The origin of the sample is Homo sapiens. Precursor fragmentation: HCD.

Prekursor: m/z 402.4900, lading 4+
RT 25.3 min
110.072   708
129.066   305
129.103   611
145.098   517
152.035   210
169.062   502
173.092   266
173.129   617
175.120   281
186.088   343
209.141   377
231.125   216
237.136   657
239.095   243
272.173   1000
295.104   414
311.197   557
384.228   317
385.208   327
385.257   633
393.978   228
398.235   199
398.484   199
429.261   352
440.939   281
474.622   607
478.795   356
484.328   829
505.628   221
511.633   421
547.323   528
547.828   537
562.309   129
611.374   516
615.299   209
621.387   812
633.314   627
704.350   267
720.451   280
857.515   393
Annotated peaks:
110.07,H immonium
169.06,b2-17
175.12,y1
186.09,b2
209.14,int. HV-28
237.14,int. HV
272.17,y2
311.20,y5^2
385.26,y3
398.24,parent-17^4
398.48,parent-17^4 isotope
429.26,y7^2
440.94,y11^3
474.62,y12^3
478.80,y8^2
484.33,y4
547.32,y9^2
547.83,y9^2 isotope
562.31,b10^2
611.37,y10^2
621.39,y5
720.45,y6
857.52,y7
Hits:
1. GQTVKHVHVHVLPR - 0.99
Formula: C72H119N25O17
Calculated mass: 1605.9216 Da
Matched intensity: 65%
Protein: Bis(5'-adenosyl)-triphosphatase (FHIT, P49789)
Position in protein: 89-102
Species: Homo sapiens